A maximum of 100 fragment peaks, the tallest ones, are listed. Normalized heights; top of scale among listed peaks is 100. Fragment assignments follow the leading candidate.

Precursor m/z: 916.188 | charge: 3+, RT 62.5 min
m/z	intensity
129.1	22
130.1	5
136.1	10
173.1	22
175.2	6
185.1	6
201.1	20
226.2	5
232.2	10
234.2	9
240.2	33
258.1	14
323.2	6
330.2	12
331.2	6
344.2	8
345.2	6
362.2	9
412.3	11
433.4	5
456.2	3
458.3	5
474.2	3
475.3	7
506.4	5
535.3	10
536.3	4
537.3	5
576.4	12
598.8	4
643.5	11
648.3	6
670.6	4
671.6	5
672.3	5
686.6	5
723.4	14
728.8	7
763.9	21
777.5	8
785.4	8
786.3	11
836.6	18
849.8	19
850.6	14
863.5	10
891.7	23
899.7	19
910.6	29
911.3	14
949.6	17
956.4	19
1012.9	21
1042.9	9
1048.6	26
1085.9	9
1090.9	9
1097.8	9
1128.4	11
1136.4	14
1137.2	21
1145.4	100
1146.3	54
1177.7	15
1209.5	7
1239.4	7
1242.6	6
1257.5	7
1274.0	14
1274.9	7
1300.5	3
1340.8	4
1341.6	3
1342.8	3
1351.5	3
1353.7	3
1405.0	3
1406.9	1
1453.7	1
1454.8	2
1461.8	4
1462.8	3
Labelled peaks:
ion	m/z
y2 +SK	234.2
y3 +Q	362.2
y4 +I	475.3
y5 +T	576.4
y6 +F	723.4
y7 +L	836.6
y8 +L	949.6
y10 +EV	1177.7
y12 +NL	1405.0
y13 +G	1461.8
y20 2+	1145.4
y20 3+	763.9
y21 2+ +K	1209.5
y22 2+ +E	1274.0
b2 +TV	201.1
b3 +E	330.2
b11 2+	643.5
b12 +G	1342.8
b13 2+ +N	728.8
b14 2+ +L	785.4
b16 2+ +EV	899.7
b17 2+ +L	956.4
b18 2+ +L	1012.9
b22 2+	1257.5
y1-H2O	129.1
y3-H2O	344.2
b5-H2O	537.3
a2	173.1
y22 3+ or b15 2+	849.8
y9 or y18 2+	1048.6
y20-H2O 2+ or b20 2+	1136.4
y13 isotope	1462.8
Match: TVEKPPKFTEKGNLEVLLFTIQSK
Estimated probability: 0.99
Modifications: none | Calculated monoisotopic mass: 2745.5317 Da | Matched intensity: 52% | Bond coverage: 14 of 23 | Neutral mass: 2745.542 Da

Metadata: Sampled organism(s): Mus musculus. The sample: strain: TX1072 female embryonic stem cell line or derived clone; material: embryonic stem cell nuclear extract; extract: anti-FLAG immunoprecipitation, on-bead digest. Digest: trypsin. The fragmentation method was HCD, and the measurements were made on Orbitrap Fusion. Expect fragment mass errors of up to 0.5 m/z.